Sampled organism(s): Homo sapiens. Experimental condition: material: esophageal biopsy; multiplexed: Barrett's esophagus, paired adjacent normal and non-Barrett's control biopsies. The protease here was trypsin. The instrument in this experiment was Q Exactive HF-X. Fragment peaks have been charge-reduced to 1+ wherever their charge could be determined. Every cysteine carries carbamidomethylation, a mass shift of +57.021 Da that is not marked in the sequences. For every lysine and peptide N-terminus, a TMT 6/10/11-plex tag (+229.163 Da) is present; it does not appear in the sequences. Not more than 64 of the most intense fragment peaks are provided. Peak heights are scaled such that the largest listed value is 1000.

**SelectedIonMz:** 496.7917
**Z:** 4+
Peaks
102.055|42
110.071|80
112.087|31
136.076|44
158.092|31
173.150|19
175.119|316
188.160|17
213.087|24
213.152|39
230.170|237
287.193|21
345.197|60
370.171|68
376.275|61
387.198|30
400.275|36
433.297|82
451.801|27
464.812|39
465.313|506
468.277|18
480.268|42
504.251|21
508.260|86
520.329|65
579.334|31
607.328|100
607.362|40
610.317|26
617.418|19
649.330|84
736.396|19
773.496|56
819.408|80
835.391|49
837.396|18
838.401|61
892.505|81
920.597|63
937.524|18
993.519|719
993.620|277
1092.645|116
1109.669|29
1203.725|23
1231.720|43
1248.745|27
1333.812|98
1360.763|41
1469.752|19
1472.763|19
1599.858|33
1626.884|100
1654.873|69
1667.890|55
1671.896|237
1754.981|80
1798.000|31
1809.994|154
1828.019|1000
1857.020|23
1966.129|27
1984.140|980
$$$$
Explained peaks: 102.055 -> immonium E, 112.087 -> immonium R-NH3, 136.076 -> immonium Y, 230.170 -> cleaved tag, 287.193 -> b1, 376.275 -> y1, 400.275 -> b2, 433.297 -> y2, 451.801 -> b4-H2O++, 520.329 -> y3, 607.362 -> y4, 892.505 -> y6, 920.597 -> b4, 1092.645 -> b6, 1231.720 -> b7-NH3, 1248.745 -> b7, 1360.763 -> b8-NH3, 1984.140 -> p
Shortlist:
1) GIYKGDRESSGK (prob. 90%)
PTMs: only the fixed ones; Chemical formula: C78[13C]12H149N20[15N]3O26; Calculated monoisotopic mass: 1983.1358 Da; Explained intensity: 29%; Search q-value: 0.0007; Source protein: Transmembrane emp24 domain-containing protein 2 (TMED2, Q15363); Protein positions: 68-79